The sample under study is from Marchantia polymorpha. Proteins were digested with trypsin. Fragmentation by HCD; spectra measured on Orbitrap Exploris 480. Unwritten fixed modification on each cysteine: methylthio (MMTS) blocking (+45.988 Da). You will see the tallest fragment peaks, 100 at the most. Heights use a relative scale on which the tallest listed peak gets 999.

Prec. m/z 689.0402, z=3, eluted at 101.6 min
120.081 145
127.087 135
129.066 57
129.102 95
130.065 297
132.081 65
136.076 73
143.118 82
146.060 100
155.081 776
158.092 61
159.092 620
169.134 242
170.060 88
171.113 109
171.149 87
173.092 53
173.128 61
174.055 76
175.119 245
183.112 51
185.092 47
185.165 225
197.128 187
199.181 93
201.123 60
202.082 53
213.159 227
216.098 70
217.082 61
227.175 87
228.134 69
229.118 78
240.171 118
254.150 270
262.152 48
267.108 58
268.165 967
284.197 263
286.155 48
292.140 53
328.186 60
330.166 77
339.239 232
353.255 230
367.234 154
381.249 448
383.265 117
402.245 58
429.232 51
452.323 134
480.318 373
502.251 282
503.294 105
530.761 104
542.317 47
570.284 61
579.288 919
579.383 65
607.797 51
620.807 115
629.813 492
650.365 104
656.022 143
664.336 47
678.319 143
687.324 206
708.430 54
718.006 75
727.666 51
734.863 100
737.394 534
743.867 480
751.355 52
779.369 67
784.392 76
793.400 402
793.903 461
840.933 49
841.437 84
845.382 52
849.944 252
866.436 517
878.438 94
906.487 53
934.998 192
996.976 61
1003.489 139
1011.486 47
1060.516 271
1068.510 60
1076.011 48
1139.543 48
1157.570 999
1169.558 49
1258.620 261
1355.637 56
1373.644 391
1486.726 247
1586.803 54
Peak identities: y1+ +R = 175.119; y3+ +NL = 402.245; y4+ +T = 503.294; y5+ +F = 650.365; y6+ +S = 737.394; y7+ +E = 866.436; y8+ +H = 1003.489; y8++ = 502.251; y9+ +G = 1060.516; y9++ = 530.761; y10+ +P = 1157.570; y10++ = 579.288; y11+ +T = 1258.620; y11++ = 629.813; y12+ +D = 1373.644; y12++ = 687.324; y13+ +I = 1486.726; y13++ = 743.867; y14++ +V = 793.400; y15++ +L = 849.944; y16++ +L = 906.487; y17++ +G = 934.998; y18+++ +P = 656.022; b2+ +VP = 197.128; b3+ +G = 254.150; b4+ +L = 367.234; b5+ +L = 480.318; b6+ +V = 579.383; y1-NH3+ = 158.092; y10-H2O++ = 570.284; y11-H2O++ = 620.807; y12-H2O+ = 1355.637; y12-H2O++ = 678.319; y13-H2O++ = 734.863; y14-H2O++ = 784.392; y15-H2O++ = 840.933; y15-NH3++ = 841.437; a2+ = 169.134; a4+ = 339.239; a5+ = 452.323; int PG-CO = 127.087; int GL-CO = 143.118; int PG = 155.081; int GL = 171.113; int LV-CO = 185.165; int LL-CO = 199.181; int ID-CO = 201.123; int LV = 213.159; int TN = 216.098; int DT = 217.082; int LL = 227.175; int NL = 228.134; int ID = 229.118; int HE = 267.108; int PGL = 268.165; int GLL = 284.197; int PGH = 292.140; int VID = 328.186; int IDT = 330.166; int PGLL = 381.249; int GLLV = 383.265; int VIDT = 429.232; imm. F = 120.081; y14++ isotope = 793.903
Peptide: VPGLLVIDTPGHESFTNLR - very high, 99%
Modifications: none
Calculated monoisotopic mass: 2064.1004 Da
Precursor error: -0.8 ppm
Backbone bonds with an ion: 17 of 18
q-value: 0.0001
Precursor neutral mass: 2064.099 Da